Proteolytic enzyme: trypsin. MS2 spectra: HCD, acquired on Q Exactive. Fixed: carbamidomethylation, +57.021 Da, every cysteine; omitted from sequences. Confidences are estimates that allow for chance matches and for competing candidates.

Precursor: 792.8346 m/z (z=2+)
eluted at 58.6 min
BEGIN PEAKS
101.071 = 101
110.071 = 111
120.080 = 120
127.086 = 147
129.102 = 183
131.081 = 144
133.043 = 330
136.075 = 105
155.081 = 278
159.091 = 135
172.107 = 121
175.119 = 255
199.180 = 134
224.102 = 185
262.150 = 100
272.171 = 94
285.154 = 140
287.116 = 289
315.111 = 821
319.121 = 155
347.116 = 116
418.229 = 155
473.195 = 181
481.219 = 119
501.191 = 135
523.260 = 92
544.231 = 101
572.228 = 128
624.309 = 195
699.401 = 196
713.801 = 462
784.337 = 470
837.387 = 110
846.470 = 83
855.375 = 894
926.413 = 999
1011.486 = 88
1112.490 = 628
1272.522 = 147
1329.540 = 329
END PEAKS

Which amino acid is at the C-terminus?
Arginine, i.e. R.

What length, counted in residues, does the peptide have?
It contains 14 residues.

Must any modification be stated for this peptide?
The answer is no.

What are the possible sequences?
SAPGCWAACTNFSR - secure

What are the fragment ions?
120.080: imm. F; 127.086: internal-PG-CO; 131.081: a2; 133.043: imm. C(cam); 155.081: internal-PG; 159.091: imm. W; 175.119: y1; 262.150: y2; 315.111: internal-PGC; 319.121: internal-CW-CO; 347.116: internal-CW; 501.191: internal-PGCW; 523.260: y4; 572.228: internal-PGCWA; 624.309: y5; 713.801: y12²⁺; 784.337: y6; 855.375: y7; 926.413: y8; 1112.490: y9; 1272.522: y10; 1329.540: y11

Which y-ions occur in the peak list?
y1, y2, y4, y5, y6, y7, y8, y9, y10, y11 and y12.

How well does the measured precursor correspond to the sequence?
Computed m/z 792.8377, giving -4.0 ppm error.